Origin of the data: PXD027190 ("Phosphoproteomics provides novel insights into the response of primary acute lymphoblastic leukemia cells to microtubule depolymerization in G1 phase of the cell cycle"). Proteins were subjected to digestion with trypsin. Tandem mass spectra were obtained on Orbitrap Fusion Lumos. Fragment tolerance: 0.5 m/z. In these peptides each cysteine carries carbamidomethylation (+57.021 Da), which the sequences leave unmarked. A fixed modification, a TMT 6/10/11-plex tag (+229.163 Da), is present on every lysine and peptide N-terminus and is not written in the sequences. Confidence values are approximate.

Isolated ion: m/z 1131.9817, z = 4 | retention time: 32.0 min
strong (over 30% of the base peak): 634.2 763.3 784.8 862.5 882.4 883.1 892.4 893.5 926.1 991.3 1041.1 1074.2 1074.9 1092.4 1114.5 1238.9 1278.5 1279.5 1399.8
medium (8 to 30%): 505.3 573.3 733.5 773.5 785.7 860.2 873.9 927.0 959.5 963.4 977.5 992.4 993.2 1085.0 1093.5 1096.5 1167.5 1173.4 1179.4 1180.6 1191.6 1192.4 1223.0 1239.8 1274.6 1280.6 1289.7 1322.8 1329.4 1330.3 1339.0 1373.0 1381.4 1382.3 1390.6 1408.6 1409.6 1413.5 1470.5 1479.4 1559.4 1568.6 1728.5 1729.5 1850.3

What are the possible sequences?
LSSSEETESTQCCPGS[Phospho]PVAQTESPCDLSSIVEEENTDR - 0.90 or LSSSEETESTQCCPGSPVAQTES[Phospho]PCDLSSIVEEENTDR - 0.05

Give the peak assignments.
505.3 → y4
634.2 → y5
733.5 → b5
763.3 → y6
784.8 → b12^2
862.5 → b6
882.4 → y15^2
892.4 → y7
893.5 → y7 13C
926.1 → y16^2
963.4 → b7
991.3 → y8
992.4 → y8 13C
1041.1 → y18^2
1092.4 → b8
1093.5 → b8 13C
1173.4 → y10-18
1179.4 → b9
1191.6 → y10
1223.0 → b20^2
1238.9 → y22^2
1278.5 → y11
1279.5 → y11 13C
1381.4 → b23^2 or b24-98^2
1390.6 → b11-18 or y25-17^2
1408.6 → b11
1479.4 → y26^2
1559.4 → y27^2
1568.6 → b12
1728.5 → b13
1729.5 → b13 13C

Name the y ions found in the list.
y4, y5, y6, y7, y8, y10, y11, y15, y16, y18, y22, y26 and y27.

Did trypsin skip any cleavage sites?
No, none.